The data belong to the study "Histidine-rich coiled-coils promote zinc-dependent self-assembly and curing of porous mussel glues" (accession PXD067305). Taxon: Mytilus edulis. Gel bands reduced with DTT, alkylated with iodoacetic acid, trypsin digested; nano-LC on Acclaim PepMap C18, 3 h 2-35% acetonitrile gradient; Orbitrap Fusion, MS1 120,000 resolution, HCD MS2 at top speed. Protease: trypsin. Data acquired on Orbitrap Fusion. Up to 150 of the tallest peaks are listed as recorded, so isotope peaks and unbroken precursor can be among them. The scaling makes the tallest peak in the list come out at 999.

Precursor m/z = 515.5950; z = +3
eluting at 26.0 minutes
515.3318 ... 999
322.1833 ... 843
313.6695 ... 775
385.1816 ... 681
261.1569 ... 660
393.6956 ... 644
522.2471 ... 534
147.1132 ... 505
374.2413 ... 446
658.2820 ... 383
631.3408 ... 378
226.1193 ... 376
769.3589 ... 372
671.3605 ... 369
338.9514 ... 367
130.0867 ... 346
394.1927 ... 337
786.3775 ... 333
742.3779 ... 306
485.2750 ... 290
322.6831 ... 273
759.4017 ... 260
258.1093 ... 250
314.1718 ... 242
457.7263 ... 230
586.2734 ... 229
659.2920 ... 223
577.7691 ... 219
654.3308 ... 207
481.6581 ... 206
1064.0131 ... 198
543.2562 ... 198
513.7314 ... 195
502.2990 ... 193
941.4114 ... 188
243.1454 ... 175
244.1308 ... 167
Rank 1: K[Carboxymethyl]YHAIDQEQINK (favoured, 70%)
Peak annotations:
- 130.0867: y1-NH3
- 147.1132: y1
- 243.1454: y2-H2O
- 244.1308: y2-NH3
- 258.1093: int(QE)
- 261.1569: y2
- 322.1833: a2
- 374.2413: y3
- 385.1816: b6-NH3++
- 393.6956: b6++
- 457.7263: b7++
- 485.2750: y4-NH3
- 502.2990: y4
- 513.7314: b8-NH3++
- 522.2471: b8++
- 577.7691: b9-NH3++
- 586.2734: b9++
- 631.3408: y5
- 654.3308: b5-NH3
- 671.3605: b5
- 742.3779: y6-NH3
- 759.4017: y6
- 769.3589: b6-NH3
- 786.3775: b6